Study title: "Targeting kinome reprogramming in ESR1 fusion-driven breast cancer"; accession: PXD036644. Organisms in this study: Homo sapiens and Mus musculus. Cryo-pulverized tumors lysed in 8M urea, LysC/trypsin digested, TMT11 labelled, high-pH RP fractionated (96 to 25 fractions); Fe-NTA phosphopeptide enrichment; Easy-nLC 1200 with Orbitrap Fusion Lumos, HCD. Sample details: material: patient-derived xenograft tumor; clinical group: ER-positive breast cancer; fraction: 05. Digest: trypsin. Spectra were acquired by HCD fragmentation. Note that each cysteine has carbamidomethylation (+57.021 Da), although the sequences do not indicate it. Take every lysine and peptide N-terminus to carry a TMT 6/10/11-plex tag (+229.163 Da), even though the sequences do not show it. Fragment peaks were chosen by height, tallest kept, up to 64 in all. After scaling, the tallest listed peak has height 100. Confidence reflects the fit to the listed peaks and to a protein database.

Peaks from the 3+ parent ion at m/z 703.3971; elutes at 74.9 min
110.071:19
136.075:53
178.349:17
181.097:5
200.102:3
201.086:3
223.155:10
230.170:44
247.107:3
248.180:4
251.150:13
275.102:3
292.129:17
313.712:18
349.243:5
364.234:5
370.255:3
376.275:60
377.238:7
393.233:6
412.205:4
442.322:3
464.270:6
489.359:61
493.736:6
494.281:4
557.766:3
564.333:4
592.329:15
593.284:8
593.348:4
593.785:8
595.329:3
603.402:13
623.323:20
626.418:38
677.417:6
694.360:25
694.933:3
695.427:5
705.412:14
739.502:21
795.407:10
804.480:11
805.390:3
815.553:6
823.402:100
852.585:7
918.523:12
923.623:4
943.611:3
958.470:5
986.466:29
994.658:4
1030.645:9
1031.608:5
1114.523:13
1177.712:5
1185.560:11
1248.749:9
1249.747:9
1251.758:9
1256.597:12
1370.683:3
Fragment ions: imm H (110.071) | imm Y (136.075) | internal QA (200.102) | internal EA (201.086) | internal LH-CO (223.155) | intact tag (230.170) | internal LH (251.150) | internal YQ (292.129) | y3²⁺ (313.712) | internal ILH (364.234) | y4²⁺ (370.255) | y1 (376.275) | b1 (393.233) | y2 (489.359) | b2 (494.281) | a3 (595.329) | b3 (623.323) | y3 (626.418) | b4 (694.360) | y4 (739.502) | a5 (795.407) | b5-H2O (805.390) | b5 (823.402) | y5 (852.585) | y6 (923.623) | a6 (958.470) | b6 (986.466) | y7 (994.658) | b7 (1114.523) | b8 (1185.560) | b9 (1256.597)
Sequence: YTEAEYQAAILHLK, probability 0.99
Formula: C92[13C]8H156N20[15N]2O27
Theoretical neutral mass: 2107.1719 Da
Matched intensity: 73%
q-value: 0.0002
Measured neutral mass: 2107.169 Da
Further peaks fit a co-eluting peptide: FSQIVNLK (2+, m/z 703.94): b2 (464.270) | b3 (592.329) | y3 (603.402) | b4 (705.412) | b5 (804.480) | y5 (815.553) | b6 (918.523) | y6 (943.611) | y7 (1030.645) | b7 (1031.608)